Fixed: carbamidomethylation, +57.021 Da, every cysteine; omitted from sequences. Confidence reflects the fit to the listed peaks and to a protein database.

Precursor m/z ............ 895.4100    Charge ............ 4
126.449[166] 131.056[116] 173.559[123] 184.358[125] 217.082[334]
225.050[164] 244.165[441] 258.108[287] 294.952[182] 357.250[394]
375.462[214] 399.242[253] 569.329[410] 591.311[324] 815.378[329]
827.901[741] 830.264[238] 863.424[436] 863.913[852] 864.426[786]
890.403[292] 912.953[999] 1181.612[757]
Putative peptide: SEATQEQ(+0.98)YTESEEQLVASEEQPSQDGKPDLPK
Match confidence: 25%
Competing matches: SEATQEQYTESEEQ(+0.98)LVASEEQPSQDGKPDLPK [25%]; SEATQ(+0.98)EQYTESEEQLVASEEQPSQDGKPDLPK [25%]; SEATQEQYTESEEQLVASEEQPSQDGKPDLPK via the M+1 peak [20%]
Protein: Histone acetyltransferase KAT6A (KAT6A, Q92794) | Location: 906-937 | Species: Homo sapiens
Assigned peaks, assuming the first: 217.082 = b2; 244.165 = y2; 258.108 = internal QE; 357.250 = y3; 569.329 = y5; 591.311 = y11^2; 827.901 = y15^2; 863.424 = y16^2; 912.953 = y17^2; 1181.612 = y11

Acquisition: Material from Homo sapiens was analysed. The proteins underwent trypsin digestion. Fragmented by HCD.